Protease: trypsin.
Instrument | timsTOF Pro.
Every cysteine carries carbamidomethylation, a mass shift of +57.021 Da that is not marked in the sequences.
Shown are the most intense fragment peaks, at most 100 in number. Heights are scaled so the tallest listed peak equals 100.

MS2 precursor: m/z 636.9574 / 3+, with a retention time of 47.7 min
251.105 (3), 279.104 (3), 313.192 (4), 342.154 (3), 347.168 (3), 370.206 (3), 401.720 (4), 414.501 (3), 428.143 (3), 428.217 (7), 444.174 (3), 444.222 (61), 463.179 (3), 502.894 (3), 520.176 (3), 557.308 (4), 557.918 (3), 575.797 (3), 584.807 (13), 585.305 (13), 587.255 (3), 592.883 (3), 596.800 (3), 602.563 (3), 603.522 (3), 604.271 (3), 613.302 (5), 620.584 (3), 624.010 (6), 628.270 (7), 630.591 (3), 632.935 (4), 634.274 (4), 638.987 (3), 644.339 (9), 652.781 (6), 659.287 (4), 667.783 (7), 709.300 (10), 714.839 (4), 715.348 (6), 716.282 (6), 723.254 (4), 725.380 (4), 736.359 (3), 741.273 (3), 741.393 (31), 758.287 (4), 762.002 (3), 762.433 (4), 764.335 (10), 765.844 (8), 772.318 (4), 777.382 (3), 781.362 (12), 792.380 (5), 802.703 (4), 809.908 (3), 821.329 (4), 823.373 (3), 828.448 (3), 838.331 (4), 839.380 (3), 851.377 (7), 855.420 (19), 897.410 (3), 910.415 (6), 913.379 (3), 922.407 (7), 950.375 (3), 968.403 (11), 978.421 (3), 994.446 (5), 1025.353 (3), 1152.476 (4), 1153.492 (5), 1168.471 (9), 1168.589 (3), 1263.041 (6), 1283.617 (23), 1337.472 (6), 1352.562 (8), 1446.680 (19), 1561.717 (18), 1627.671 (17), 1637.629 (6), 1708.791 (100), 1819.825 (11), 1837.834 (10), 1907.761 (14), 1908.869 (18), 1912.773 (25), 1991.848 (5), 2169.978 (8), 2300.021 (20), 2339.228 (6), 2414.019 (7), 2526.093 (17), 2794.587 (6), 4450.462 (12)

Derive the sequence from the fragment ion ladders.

Precursor (3+) at m/z 636.9574: neutral mass 1907.850 Da.

y series, read from the C-terminus, beginning at water plus a proton (19.018):
y 347.168: +328.150 = residues left unassigned
y 444.222: +97.054 = P
y 557.308: +113.086 = L/I
y 644.339: +87.031 = S
y 741.393: +97.054 = P
y 1168.589: +427.196 = residues left unassigned
y 1283.617: +115.028 = D
y 1446.680: +163.063 = Y
y 1561.717: +115.037 = D
y 1708.791: +147.074 = F
y 1837.834: +129.043 = E
Subtract the last y ion from the whole peptide (MH+): 71.02 = A

b series (read from the N-terminus; start 1.007, a proton):
b 463.179: +462.172 = residues left unassigned
b 741.273: +278.094 = a gap consistent with D + Y, or F + M, or M + M(+15.99)
b 838.331: +97.058 = P
b 1168.471: +330.140 = residues left unassigned
b 1352.562: +184.091 = a gap consistent with P + S

Sequence with mass gaps: AEFDYDP[gap 330.140]PSLP[gap 328.150]. L is written for L/I.

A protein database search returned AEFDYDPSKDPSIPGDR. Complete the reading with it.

- SKD: calculated 330.154, observed 330.140
- GDR: calculated 328.150, observed 328.150
Whole peptide: calculated 1907.854 Da, measured 1907.850.

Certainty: 99%
Peaks accounted for:
- y3, 347.17
- internal-DPSK, 428.22
- y4, 444.22
- b4, 463.18
- y5, 557.31
- y11-18(2+), 575.80
- y11(2+), 584.81
- y11(2+) isotope, 585.31
- y6, 644.34
- b12-18(2+), 667.78
- y13-18(2+), 714.84
- b6-18, 723.25
- b6, 741.27
- y7, 741.39
- y14(2+), 781.36
- b7, 838.33
- y8-17, 839.38
- y16-18(2+), 910.42
- b10, 1168.47
- y11, 1168.59
- y12, 1283.62
- b12, 1352.56
- y13, 1446.68
- y14, 1561.72
- y15, 1708.79
- y16-18, 1819.83
- y16, 1837.83
- parent, 1908.87